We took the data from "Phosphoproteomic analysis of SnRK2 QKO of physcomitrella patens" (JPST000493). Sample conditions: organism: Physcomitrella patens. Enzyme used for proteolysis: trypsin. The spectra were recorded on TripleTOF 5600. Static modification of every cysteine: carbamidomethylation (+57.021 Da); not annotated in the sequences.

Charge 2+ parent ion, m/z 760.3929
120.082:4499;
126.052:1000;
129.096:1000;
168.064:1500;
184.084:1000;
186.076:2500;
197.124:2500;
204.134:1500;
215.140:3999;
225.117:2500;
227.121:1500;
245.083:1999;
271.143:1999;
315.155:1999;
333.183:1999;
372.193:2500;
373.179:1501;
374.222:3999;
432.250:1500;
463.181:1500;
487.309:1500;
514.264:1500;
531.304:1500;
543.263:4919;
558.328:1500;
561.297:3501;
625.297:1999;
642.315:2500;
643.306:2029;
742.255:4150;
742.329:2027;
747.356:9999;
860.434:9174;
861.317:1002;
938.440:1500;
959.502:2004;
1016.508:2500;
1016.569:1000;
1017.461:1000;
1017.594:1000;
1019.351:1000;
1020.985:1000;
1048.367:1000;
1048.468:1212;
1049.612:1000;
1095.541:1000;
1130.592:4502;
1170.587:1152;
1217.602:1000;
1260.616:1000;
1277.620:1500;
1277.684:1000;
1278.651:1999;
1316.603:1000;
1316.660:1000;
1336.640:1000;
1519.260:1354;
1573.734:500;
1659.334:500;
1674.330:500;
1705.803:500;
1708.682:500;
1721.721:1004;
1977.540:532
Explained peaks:
* 120.082 = imm F
* 204.134 = y2
* 215.140 = a2
* 271.143 = int(NGV)
* 333.183 = y3
* 372.193 = b3-H2O
* 432.250 = y4
* 543.263 = b5-H2O
* 561.297 = y5
* 642.315 = b6-H2O
* 643.306 = b6-NH3
* 747.356 = y6
* 959.502 = b8
* 1130.592 = y10
* 1170.587 = b10-NH3
* 1260.616 = y11-NH3
* 1277.684 = y11
* 1316.660 = b11
Leading candidate: ELFNGVLWEVEGK
Estimated probability: 99%
Mods: none; Theoretical neutral mass: 1518.7718 Da; Mass error: -0.4 ppm; Bond coverage: 7 of 12; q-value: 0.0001; Neutral mass: 1518.771 Da; Residues the ladder does not order: E1-L2, N4-L7, G12-K13